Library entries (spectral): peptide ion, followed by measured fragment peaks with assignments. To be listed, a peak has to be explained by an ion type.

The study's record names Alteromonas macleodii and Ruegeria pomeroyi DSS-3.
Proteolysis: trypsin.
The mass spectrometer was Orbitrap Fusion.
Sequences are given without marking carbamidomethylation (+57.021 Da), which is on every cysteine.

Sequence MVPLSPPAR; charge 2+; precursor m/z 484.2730
BEGIN PEAKS
175.119: 49 [y(1)],
203.121: 38 [a(2)],
231.116: 8 [b(2)],
255.145: 6 [y(5)-H2O²⁺],
298.177: 15 [internal-PLS],
326.181: 5 [y(3)-NH3],
343.205: 6 [y(3)],
360.213: 6 [y(7)-H2O²⁺],
369.218: 20 [y(7)²⁺],
440.261: 39 [y(4)],
527.293: 100 [y(5)],
640.377: 30 [y(6)],
737.429: 57 [y(7)]
END PEAKS
Chance of being right: 0.99

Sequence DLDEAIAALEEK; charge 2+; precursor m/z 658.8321
BEGIN PEAKS
157.133: 5 [internal-AI-CO],
185.128: 7 [internal-AI],
201.086: 4 [internal-EA],
201.123: 100 [a(2)],
217.082: 8 [internal-DE-CO],
229.118: 33 [b(2)],
243.133: 4 [internal-LE],
245.076: 28 [internal-DE],
256.165: 10 [internal-AIA],
258.144: 11 [y(2)-H2O],
259.093: 2 [internal-EE],
276.155: 15 [y(2)],
298.104: 3 [internal-DEA-H2O],
314.171: 4 [internal-EAI],
316.113: 27 [internal-DEA],
326.134: 4 [b(3)-H2O],
327.203: 4 [internal-AIAA],
344.145: 24 [b(3)],
358.162: 2 [internal-LDE],
385.207: 8 [internal-EAIA],
387.188: 14 [y(3)-H2O],
405.198: 10 [y(3)],
429.197: 6 [internal-LDEA],
445.195: 3 [a(4)],
473.187: 6 [b(4)],
516.230: 2 [a(5)],
518.282: 15 [y(4)],
526.211: 3 [b(5)-H2O],
544.223: 8 [b(5)],
589.319: 19 [y(5)],
773.439: 28 [y(7)],
844.477: 22 [y(8)],
894.455: 6 [b(9)-H2O],
973.520: 10 [y(9)],
1088.545: 22 [y(10)]
END PEAKS
Chance of being right: 0.99

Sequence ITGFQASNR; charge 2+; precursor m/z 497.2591
BEGIN PEAKS
158.092: 3 [y(1)-NH3],
159.076: 4 [internal-TG],
175.119: 13 [y(1)],
177.102: 11 [internal-GF-CO],
187.144: 42 [a(2)],
197.128: 7 [b(2)-H2O],
200.103: 2 [internal-QA],
202.082: 1 [internal-SN],
205.097: 5 [internal-GF],
215.139: 22 [b(2)],
254.150: 16 [b(3)-H2O],
272.135: 5 [y(2)-NH3],
272.161: 3 [b(3)],
276.134: 6 [internal-FQ],
279.143: 5 [y(5)-H2O²⁺],
288.132: 2 [internal-TGF-H2O],
289.162: 3 [y(2)],
306.144: 4 [internal-TGF],
333.155: 6 [internal-GFQ],
353.168: 2 [y(6)-NH3²⁺],
359.166: 4 [y(3)-NH3],
361.682: 3 [y(6)²⁺],
376.194: 17 [y(3)],
404.193: 2 [internal-GFQA],
430.205: 4 [y(4)-NH3],
431.712: 1 [y(8)-H2O²⁺],
434.203: 3 [internal-TGFQ],
440.717: 2 [y(8)²⁺],
447.231: 43 [y(4)],
557.279: 5 [y(5)-H2O],
558.264: 13 [y(5)-NH3],
575.289: 44 [y(5)],
705.327: 1 [y(6)-NH3],
722.357: 15 [y(6)],
761.367: 2 [y(7)-H2O],
762.354: 6 [y(7)-NH3],
779.379: 100 [y(7)],
862.416: 5 [y(8)-H2O],
880.426: 54 [y(8)]
END PEAKS
Chance of being right: 0.99